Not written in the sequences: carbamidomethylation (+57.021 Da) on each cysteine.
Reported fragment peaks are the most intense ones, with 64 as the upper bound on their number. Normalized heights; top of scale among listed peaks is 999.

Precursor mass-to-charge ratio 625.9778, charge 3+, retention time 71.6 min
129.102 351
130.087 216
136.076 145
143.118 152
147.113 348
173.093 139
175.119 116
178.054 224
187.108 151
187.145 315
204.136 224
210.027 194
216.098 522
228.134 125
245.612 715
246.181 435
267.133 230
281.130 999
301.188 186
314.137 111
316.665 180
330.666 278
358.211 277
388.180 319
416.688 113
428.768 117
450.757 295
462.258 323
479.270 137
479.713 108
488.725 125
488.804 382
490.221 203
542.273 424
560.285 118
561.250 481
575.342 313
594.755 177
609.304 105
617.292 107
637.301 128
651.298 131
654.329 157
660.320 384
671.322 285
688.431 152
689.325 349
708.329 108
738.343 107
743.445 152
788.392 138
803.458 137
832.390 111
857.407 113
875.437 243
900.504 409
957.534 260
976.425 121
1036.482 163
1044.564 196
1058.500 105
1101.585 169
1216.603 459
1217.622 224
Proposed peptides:
  HSHQAVN(deam)GSGPDLITDVK 99%
Calculated monoisotopic mass: 1874.9123 Da; Cleavages seen: 13 of 17; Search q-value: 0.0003; Protein: Multiple RNA-binding domain-containing protein 1 (MRD1, Q06106); Location: 30-47; Protein's organism: Saccharomyces cerevisiae; Measured neutral mass: 1874.912 Da; Order not shown by the fragments: H1-Q4, T15-D16
Assigned peaks: y1+ (147.113), y2+ (246.181), y4+ (462.258), y5+ (575.342), y6+ (688.431), y7+ (803.458), y8+ (900.504), y8++ (450.757), y9+ (957.534), y9++ (479.270), y10+ (1044.564), y11+ (1101.585), y12+ (1216.603), b4+ (490.221), b4++ (245.612), b5+ (561.250), b5++ (281.130), b6+ (660.320), b6++ (330.666), b7++ (388.180), b8++ (416.688), b10+ (976.425), b12++ (594.755), b13++ (651.298), y1-H2O+ (129.102), y1-NH3+ (130.087), b10-H2O++ (479.713)

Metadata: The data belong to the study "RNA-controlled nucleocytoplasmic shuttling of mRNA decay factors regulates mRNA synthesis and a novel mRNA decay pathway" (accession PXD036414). The sample comes from Saccharomyces cerevisiae. Enzymatic digestion was performed using trypsin. Measured on Q Exactive (HCD).